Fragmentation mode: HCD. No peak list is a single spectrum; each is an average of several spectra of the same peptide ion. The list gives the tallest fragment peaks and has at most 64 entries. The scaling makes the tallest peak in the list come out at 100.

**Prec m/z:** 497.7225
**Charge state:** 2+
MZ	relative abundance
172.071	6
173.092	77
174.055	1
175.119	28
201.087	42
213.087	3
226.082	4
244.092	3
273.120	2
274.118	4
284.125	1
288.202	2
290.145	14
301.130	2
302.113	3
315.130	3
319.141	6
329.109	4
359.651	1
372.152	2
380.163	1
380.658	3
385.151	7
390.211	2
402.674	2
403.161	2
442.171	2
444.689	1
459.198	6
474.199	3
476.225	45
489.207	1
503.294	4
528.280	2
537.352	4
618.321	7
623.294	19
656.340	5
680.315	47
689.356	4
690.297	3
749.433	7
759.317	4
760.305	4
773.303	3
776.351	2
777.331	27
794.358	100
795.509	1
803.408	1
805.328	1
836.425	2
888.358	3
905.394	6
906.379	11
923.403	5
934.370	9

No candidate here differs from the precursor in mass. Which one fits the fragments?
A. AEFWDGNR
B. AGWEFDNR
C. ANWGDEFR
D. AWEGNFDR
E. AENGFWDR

Answer E: AENGFWDR. Matched b and y ion counts: 4 for A, 3 for B, 3 for C, 3 for D and 10 for E.

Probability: 0.99
Assigned peaks: 794.358 = y6, 173.092 = a2, 680.315 = y5, 476.225 = y3, 201.087 = b2, 175.119 = y1, 777.331 = y6-NH3, 623.294 = y4, 290.145 = y2, 906.379 = y7-NH3, 319.141 = internal NGF, 905.394 = y7-H2O, 459.198 = y3-NH3, 172.071 = internal NG, 923.403 = y7, 226.082 = internal EN-H2O, 274.118 = internal WD-CO, 302.113 = internal WD, 315.130 = b3, 244.092 = internal EN, 273.120 = y2-NH3, 776.351 = y6-H2O, 372.152 = b4, 489.207 = precursor-NH3^2